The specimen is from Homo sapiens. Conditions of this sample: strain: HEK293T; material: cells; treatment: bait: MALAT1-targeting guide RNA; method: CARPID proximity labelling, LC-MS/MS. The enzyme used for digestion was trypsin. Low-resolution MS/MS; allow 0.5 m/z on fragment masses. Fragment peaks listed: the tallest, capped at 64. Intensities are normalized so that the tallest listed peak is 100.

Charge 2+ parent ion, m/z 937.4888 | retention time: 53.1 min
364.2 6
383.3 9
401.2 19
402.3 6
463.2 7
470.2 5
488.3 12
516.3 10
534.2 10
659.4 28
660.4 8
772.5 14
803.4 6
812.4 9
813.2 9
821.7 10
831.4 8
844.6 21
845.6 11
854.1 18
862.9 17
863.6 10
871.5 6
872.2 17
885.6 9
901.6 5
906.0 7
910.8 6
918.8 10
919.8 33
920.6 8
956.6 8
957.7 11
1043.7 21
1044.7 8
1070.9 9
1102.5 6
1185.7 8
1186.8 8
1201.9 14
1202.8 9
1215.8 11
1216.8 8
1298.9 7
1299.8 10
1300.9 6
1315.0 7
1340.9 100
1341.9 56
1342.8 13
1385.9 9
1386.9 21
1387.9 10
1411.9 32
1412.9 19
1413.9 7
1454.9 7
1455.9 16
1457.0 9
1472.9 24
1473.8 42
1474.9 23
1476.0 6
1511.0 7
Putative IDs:
1) M[Oxidation]SQ[Deamidated]VAPSLSALIGEAVGAR	probable, 95%
Molecular formula: C79H136N22O28S
Theoretical neutral mass: 1872.9615 Da
Residues whose order the peaks leave open: M1-Q3, P6-L8, G13-A15, V16-R19
Fragment assignments: {"y14": 1340.9, "y14 iso1": 1341.9, "y15": 1411.9, "y7": 659.4, "b15": 1472.9, "y11": 1043.7, "y15 iso1": 1412.9, "y8": 772.5, "b12": 1215.8, "b5-18": 516.3, "b5": 534.2, "y9": 885.6, "b12 iso1": 1216.8, "y11 iso1": 1044.7, "y7 iso1": 660.4, "y10": 956.6, "b8": 831.4, "b15-18": 1454.9, "b4": 463.2, "y16": 1511.0, "a8": 803.4, "b11": 1102.5, "b3": 364.2, "b9-17": 901.6}